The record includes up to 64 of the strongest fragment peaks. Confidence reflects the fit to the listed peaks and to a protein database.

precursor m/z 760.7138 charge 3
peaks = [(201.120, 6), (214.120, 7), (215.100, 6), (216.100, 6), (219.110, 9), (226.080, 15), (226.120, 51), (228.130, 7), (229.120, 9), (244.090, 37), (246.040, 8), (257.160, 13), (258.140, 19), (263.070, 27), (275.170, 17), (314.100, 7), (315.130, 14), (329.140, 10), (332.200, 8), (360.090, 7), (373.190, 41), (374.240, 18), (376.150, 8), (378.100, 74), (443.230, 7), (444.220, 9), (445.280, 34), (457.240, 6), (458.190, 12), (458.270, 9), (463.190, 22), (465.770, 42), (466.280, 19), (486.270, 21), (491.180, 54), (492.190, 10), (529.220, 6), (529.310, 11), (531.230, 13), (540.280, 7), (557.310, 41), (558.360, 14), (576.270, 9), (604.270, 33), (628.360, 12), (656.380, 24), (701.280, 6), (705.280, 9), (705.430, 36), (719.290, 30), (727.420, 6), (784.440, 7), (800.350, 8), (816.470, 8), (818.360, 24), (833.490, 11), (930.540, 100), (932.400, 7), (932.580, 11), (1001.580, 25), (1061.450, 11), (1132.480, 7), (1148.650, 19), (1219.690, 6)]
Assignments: y2 +QK 275.170, y3 +V 374.240, y4 +A 445.280, y5 +L 558.360, y6 +F 705.430, y7 +Q 833.490, y8 +P 930.540, y8²⁺ 465.770, y9 +A 1001.580, y10 +F 1148.650, y11 +A 1219.690, b2 +DM[Oxidation] 263.070, b3 +D 378.100, b4 +L 491.180, b5 +I 604.270, b6 +D 719.290, b7 +V 818.360, b8 +N 932.400, b9 +E 1061.450, b10 +A 1132.480, y2-H2O 257.160, y2-NH3 258.140, y7-NH3 816.470, b3-CH4SO 314.100, b3-H2O 360.090, b6-H2O 701.280, b7-H2O 800.350, a5 576.270, internal-VN 214.120, internal-PQ 226.120, internal-DL 229.120, internal-NEA 315.130, internal-FLA 332.200, internal-PQF 373.190, internal-DVNE 458.190, internal-PQFL 486.270, internal-PQFLA 557.310, internal-PQFLAV 656.380
ID: DM[Oxidation]DLIDVNEAFAPQFLAVQK (confidence 99%)
PTMs: oxidation on M2 | Molecular formula: C102H158N24O33S | Precursor error: +2.3 ppm | Bond coverage: 17 of 19 | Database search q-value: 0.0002 | From protein: 3-ketoacyl-CoA thiolase, mitochondrial (Acaa2, P13437) | Position in protein: 313-332

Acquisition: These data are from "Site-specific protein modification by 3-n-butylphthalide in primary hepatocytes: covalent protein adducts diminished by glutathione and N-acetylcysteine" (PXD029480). Derived from Rattus norvegicus. Proteolysis: trypsin. Recorded on Q Exactive HF-X.